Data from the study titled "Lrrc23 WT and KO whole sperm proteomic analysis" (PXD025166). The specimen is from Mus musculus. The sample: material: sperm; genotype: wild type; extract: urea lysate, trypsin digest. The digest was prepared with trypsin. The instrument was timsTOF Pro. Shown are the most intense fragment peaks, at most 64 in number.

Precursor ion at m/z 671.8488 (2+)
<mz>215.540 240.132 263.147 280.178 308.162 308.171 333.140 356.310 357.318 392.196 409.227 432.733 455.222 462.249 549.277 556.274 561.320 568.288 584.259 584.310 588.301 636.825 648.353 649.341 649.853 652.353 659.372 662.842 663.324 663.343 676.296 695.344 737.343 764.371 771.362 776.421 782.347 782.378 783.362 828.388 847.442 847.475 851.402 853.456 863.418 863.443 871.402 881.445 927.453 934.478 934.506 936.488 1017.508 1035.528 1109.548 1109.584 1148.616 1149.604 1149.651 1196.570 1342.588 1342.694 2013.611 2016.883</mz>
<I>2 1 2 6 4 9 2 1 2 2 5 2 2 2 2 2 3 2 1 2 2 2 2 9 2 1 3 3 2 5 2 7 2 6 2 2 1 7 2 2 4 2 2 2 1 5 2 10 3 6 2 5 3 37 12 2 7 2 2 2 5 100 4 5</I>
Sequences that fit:
#1 [Carbamidomethyl]-HLTSAQSVLDSK - toss-up, 60%
#2 H[Carbamidomethyl]LTSAQSVLDSK - long shot, 30%
Localization is not certain.
From protein: 3-beta-hydroxysteroid-Delta(8),Delta(7)-isomerase (Ebp, P70245) | Position in protein: 210-221 | Organism: Mus musculus
Fragment assignments under the best match: 462.25 is y4+, 561.32 is y5+, 648.35 is y6+, 776.42 is y7+, 847.44 is y8+, 934.48 is y9+, 1035.53 is y10+, 1148.62 is y11+, 308.17 is b2+, 695.34 is b6+, 782.38 is b7+, 881.45 is b8+, 1109.55 is b10+, 1196.57 is b11+, 1017.51 is y10-H2O+, 549.28 is b5-H2O+, 764.37 is b7-H2O+, 863.44 is b8-H2O+, 280.18 is a2+, 662.84 is precursor-H2O++, 663.34 is precursor-NH3++, 1342.69 is precursor+